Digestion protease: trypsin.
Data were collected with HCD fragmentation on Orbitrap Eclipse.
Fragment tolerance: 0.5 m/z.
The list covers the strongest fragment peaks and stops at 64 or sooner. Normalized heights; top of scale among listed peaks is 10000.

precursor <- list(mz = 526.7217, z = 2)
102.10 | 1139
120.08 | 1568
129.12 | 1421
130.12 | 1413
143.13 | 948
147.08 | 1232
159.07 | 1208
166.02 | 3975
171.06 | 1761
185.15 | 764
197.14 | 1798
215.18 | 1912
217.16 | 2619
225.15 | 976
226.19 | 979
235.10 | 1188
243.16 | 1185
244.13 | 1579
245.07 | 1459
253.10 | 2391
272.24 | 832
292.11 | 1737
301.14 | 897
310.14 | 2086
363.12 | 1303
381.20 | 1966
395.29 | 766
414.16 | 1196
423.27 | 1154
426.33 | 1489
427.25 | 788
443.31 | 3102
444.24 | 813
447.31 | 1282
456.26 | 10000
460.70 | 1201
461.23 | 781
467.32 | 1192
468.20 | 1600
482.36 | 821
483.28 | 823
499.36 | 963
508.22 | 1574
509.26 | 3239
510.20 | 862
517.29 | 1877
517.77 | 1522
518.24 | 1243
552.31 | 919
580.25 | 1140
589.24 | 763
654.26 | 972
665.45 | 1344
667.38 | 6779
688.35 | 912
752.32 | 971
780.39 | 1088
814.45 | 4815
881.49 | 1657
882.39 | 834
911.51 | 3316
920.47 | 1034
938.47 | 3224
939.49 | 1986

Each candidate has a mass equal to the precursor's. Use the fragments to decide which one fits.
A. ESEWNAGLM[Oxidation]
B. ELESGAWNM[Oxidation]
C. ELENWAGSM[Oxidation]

Answer: C, ELENWAGSM[Oxidation]. The counts of b and y ions that match are 2 for A, 2 for B and 5 for C.

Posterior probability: 99%
Fragment assignments: y1 = 166.02; y2 = 253.10; y3 = 310.14; y4 = 381.20; a2 = 215.18; y3-H2O = 292.11; b4-H2O = 468.20; precursor-H2O++ = 517.77; y4-H2O = 363.12; imm. W = 159.07; y2-H2O = 235.10; b2 = 243.16; a1 = 102.10; b2-H2O = 225.15; b5-H2O = 654.26